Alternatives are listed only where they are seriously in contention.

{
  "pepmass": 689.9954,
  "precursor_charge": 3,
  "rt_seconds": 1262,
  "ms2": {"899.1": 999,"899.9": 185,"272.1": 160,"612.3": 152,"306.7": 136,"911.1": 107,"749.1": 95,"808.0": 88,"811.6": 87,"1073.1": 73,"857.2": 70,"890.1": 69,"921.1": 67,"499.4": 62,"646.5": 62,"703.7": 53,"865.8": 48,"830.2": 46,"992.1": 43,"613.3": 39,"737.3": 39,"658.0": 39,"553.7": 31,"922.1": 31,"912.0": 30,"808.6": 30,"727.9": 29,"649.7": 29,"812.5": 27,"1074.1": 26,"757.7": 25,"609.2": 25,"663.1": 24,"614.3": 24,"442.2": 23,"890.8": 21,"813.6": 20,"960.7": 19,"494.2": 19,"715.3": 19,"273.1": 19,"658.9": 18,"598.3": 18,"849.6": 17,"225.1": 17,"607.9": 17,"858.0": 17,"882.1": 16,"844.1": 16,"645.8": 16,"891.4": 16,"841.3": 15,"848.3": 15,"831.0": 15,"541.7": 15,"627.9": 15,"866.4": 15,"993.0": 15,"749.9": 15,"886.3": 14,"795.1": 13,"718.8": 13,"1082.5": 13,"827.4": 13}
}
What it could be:
- SHLKRDTEDQEDQVDPR (confidence 0.99)
Modifications: none; Formula: C83H134N28O34; Error: +1.3 ppm; Intensity explained: 35%; Cleavages seen: 3 of 16; Protein: Vitamin K-dependent protein C (PROC, P04070)
Assignments: 272.1 y2, 727.9 b12^2, 737.3 b6, 899.1 b15^2

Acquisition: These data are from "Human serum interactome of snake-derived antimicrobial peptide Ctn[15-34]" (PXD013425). Source organism: Homo sapiens. Digestion of the proteins employed trypsin. Instrument: LTQ Orbitrap Velos, CID. MS2 resolution: low (0.5 m/z tolerance).